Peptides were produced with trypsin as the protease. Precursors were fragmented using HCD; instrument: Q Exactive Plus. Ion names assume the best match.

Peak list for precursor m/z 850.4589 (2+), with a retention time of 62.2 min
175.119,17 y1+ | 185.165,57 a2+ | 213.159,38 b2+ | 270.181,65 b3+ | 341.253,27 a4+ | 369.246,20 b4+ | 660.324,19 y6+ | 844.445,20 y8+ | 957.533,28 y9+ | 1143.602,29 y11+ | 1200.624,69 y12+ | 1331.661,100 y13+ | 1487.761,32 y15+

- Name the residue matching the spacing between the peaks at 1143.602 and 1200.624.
  For a gap of 57.022, the match is glycine (G), with residue mass 57.021.

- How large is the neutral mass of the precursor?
  1698.903 Da, i.e. (m/z − 1.00728) × 2.

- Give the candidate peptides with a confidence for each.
  VIGVMGADLALDDIAAR (99%)

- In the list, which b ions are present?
  b2, b3 and b4.

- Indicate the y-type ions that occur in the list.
  y1, y6, y8, y9, y11, y12, y13 and y15.